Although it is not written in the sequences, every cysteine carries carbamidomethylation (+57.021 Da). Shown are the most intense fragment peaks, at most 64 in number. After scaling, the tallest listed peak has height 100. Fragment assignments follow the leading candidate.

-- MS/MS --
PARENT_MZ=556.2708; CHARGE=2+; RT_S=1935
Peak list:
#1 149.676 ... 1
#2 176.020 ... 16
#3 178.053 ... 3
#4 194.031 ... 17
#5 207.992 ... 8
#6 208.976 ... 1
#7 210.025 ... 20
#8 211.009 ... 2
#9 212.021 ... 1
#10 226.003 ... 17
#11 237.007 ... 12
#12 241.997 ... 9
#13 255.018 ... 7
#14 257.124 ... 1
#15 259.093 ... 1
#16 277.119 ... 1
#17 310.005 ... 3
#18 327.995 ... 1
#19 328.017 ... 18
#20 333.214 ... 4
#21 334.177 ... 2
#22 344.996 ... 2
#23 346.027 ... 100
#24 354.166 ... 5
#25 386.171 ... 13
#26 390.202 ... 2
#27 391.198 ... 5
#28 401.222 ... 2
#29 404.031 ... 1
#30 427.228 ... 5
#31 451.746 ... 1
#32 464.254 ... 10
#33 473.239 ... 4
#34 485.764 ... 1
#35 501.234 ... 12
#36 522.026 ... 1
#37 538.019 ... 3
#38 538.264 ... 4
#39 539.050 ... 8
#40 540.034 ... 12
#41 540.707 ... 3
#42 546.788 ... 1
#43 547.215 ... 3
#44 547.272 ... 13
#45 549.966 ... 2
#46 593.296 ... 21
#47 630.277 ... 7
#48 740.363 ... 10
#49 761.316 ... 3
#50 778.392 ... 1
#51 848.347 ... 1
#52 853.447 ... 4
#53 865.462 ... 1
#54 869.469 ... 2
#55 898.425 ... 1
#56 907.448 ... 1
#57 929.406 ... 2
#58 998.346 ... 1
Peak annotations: 333.214 y3 +SVK | 464.254 y4 +M | 593.296 y5 +E | 740.363 y6 +F | 853.447 y7 +L | 427.228 y7 2+ | 259.093 b2 +EE | 354.166 b3-H2O | 501.234 b4-H2O | 630.277 b5-H2O | 761.316 b6-H2O | 848.347 b7-H2O | 390.202 internal ELF
Peptide: EELFEMSVK
Match probability: 99%
Modified residues: none | Formula: C49H78N10O17S | Calculated monoisotopic mass: 1110.5267 Da | Error: +0.3 ppm | Cleavages seen: 5 of 8 | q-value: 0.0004 | Measured neutral mass: 1110.527 Da | Order not shown by the fragments: S7-K9

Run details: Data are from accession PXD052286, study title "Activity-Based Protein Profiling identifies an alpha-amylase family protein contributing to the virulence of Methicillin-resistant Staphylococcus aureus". Sample species: Staphylococcus aureus. Experimental condition: strain: USA300 JE2; material: cells; medium: tryptic soy agar with 100 mM MgCl2; time: 24 h growth; extract: streptavidin enrichment of probe-labelled proteins. Enzyme: trypsin. Fragmentation was carried out by CID, with LTQ Orbitrap as the instrument.